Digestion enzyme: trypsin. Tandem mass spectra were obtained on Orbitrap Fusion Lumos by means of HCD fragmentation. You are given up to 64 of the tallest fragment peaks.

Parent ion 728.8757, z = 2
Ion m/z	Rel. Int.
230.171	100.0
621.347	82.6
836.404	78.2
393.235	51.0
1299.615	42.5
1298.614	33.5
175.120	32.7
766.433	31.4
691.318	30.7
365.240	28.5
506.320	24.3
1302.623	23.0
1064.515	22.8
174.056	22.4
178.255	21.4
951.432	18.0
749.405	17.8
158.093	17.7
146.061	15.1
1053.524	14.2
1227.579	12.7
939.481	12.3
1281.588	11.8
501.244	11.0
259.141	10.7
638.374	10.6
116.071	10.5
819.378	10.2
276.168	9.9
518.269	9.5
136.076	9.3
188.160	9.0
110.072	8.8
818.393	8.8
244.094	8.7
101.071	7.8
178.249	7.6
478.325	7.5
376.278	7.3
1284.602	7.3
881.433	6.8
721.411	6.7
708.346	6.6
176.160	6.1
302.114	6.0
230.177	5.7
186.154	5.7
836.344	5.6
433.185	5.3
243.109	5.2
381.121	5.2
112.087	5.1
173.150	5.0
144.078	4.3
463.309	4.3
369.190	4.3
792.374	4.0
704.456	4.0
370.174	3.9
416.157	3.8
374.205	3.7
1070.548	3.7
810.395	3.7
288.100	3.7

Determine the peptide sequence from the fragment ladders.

For the precursor at m/z 728.8757 in charge state 2+, the neutral mass is 1455.737 Da.

y series from the C-terminal end, starting value H2O + H+ (19.018):
y1 175.120: +156.102 = R
y2 276.168: +101.048 = T
y4 518.269: +242.101 = a gap that could be N + Q
y5 708.346: +190.077 = W(+3.99)
y6 836.404: +128.058 = Q
y7 951.432: +115.028 = D
y8 1064.515: +113.083 = L/I
End of the y ladder to MH+: 392.23 = Y with the terminal +229.16

Stepping through the b ions from the N-terminus, beginning from a proton (1.007):
b1 393.235: +392.228 = Y with the terminal +229.16
b2 506.320: +113.085 = L/I
b3 621.347: +115.027 = D
b4 749.405: +128.058 = Q
b5 939.481: +190.076 = W(+3.99)
b6 1053.524: +114.043 = N
Delta (MH+ - H2O - last b): 385.21 = a gap that this step does not resolve

Joining the ladders at b 1053.524 and y 276.168: 128.06 = Q

Peptide: (tmt)-YIDQW(kyn)NQTR | calculated mass: 1455.731 Da. The steps do not tell L from I, so the letters chosen there are not shown by the ladders.

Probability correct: 0.90
Labelled peaks:
y1: 175.120
y2: 276.168
y4: 518.269
y5: 708.346
y6: 836.404
y7: 951.432
y8: 1064.515
b1: 393.235
b2: 506.320
b3: 621.347
b4: 749.405
b5: 939.481
b6: 1053.524
y1-NH3: 158.093
y2-NH3: 259.141
y4-NH3: 501.244
y5-NH3: 691.318
y6-H2O: 818.393
y6-NH3: 819.378
a1: 365.240
a2: 478.325
a4: 721.411
int(NQ): 243.109
int(DQ): 244.094
int(QW(kyn)N): 433.185
Q immonium: 101.071
R-NH3 immonium: 112.087
Y immonium: 136.076
intact tag: 230.171